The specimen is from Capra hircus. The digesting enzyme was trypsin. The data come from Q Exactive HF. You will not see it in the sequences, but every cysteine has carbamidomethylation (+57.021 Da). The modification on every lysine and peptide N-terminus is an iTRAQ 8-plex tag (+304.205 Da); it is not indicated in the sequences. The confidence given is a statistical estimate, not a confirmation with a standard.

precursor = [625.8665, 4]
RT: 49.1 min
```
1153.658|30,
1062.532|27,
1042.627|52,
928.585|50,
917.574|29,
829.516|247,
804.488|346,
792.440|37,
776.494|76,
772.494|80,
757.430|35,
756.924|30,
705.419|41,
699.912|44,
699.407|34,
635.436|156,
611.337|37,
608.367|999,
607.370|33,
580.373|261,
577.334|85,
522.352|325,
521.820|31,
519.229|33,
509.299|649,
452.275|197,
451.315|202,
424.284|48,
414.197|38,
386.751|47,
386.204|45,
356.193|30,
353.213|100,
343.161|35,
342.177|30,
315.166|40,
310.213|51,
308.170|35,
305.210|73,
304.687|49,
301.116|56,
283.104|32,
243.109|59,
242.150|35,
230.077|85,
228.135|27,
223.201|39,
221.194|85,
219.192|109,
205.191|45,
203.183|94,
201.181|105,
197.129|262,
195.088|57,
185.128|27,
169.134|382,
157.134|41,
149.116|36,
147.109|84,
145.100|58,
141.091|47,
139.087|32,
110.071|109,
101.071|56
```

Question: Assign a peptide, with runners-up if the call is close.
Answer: FGVPVIADGGIQNVGHIAK
Conf.: firm

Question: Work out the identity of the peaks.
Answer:
* 101.071 = immonium Q
* 110.071 = immonium H
* 157.134 = IA-CO internal
* 169.134 = VP-CO internal
* 185.128 = IA internal
* 195.088 = GH internal
* 197.129 = VP internal
* 228.135 = GGI internal
* 230.077 = DGG internal
* 242.150 = IQ internal
* 243.109 = QN internal
* 305.210 = intact tag
* 308.170 = GHI internal
* 310.213 = PVI internal
* 342.177 = QNV internal
* 343.161 = DGGI internal
* 356.193 = IQN internal
* 386.751 = y4 2+
* 424.284 = a1
* 451.315 = y1
* 452.275 = b1
* 509.299 = b2
* 521.820 = y7 2+
* 522.352 = y2
* 577.334 = y8-NH3 2+
* 580.373 = a3
* 608.367 = b3
* 635.436 = y3
* 699.407 = y11 2+
* 699.912 = y11 2+ 13C
* 705.419 = b4
* 756.924 = y12 2+
* 757.430 = y12 2+ 13C
* 772.494 = y4
* 776.494 = a5
* 792.440 = y13 2+
* 804.488 = b5
* 829.516 = y5
* 917.574 = b6
* 928.585 = y6
* 1042.627 = y7
* 1153.658 = y8-NH3

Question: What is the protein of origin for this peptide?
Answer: Inosine-5'-monophosphate dehydrogenase (IMPDH2, A0A8C2SJ22), residues 381 to 399.

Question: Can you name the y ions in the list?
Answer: y1, y2, y3, y4, y5, y6, y7, y11, y12 and y13.